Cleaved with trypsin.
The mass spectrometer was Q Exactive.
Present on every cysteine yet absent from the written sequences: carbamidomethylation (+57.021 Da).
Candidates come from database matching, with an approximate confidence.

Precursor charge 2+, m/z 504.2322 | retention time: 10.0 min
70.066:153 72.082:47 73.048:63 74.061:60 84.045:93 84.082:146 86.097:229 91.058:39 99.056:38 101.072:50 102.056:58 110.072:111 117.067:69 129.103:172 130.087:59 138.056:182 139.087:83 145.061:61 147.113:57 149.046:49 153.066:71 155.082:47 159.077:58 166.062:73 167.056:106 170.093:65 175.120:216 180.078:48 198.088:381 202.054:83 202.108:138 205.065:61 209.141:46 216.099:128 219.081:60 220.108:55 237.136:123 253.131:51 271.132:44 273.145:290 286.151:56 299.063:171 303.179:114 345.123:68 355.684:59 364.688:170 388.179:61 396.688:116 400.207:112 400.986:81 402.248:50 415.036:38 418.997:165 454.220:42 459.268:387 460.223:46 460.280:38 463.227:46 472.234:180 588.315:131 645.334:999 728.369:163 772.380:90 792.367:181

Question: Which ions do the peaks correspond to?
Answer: {"175.120": "y1", "303.179": "y2", "402.248": "y3", "459.268": "y4", "588.315": "y5", "645.334": "y6", "792.367": "y7", "396.688": "y7²⁺", "145.061": "b2", "216.099": "b3", "286.151": "y2-NH3", "728.369": "y7-CH4SO", "364.688": "y7-CH4SO²⁺", "388.179": "y7-NH3²⁺", "198.088": "b3-H2O", "345.123": "b4-H2O", "117.067": "a2", "472.234": "precursor-CH4SO²⁺", "159.077": "internal-SA", "205.065": "internal-M(ox)G", "219.081": "internal-AM(ox)", "72.082": "V immonium", "84.045": "E-H2O immonium", "101.072": "Q immonium", "102.056": "E immonium"}

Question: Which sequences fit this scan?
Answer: GSAM(ox)GEGVQR (almost certain, 99%)

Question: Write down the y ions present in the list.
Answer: y1, y2, y3, y4, y5, y6 and y7.

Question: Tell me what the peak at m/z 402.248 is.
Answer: m/z 402.248: y3, the last 3 residues (VQR), charge 1+.

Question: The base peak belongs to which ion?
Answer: mz=645.334; ion=y6; description=the last 6 residues (GEGVQR), charge 1+